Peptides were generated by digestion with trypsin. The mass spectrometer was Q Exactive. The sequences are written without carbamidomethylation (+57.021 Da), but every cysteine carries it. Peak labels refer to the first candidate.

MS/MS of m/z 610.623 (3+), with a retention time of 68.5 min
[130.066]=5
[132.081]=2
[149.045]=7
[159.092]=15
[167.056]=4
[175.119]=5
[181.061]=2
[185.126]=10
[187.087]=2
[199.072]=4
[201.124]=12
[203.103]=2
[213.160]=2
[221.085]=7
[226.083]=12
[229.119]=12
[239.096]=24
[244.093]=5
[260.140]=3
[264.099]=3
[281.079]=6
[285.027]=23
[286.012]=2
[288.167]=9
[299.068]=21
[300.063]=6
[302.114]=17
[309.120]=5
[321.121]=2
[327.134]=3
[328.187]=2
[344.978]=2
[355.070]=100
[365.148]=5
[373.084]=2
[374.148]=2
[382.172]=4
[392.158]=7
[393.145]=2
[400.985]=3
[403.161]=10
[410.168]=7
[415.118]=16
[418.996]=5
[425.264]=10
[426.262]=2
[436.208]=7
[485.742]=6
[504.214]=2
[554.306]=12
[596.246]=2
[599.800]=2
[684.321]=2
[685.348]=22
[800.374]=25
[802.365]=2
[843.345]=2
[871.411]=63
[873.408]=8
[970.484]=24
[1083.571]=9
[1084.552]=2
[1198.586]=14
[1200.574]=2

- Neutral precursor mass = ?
  1828.847 Da, which is the difference m/z − 1.00728 multiplied by 3.

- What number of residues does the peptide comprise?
  Its length is 15 residues.

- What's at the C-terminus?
  Arginine [R].

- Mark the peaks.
  imm(W) 159.092, y1 175.119, b2-H2O 226.083, b2 244.093, b3-H2O 327.134, internal DLV 328.187, internal TWD 403.161, y3 425.264, y7^2 436.208, y8^2 485.742, y4 554.306, y10^2 599.800, y11-NH3^2 684.321, y5 685.348, y6 800.374, b7-NH3 843.345, y7 871.411, y8 970.484, y9 1083.571, y10 1198.586

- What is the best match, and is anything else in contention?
  #1 ENTTWDLVADMEHIR (prob. 99%)

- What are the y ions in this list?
  y1, y3, y4, y5, y6, y7, y8, y9 and y10.

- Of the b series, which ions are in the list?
  b2.

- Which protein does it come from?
  Proline iminopeptidase (pip, Q57F44), residues 84 to 98.

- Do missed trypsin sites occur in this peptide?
  No missed sites.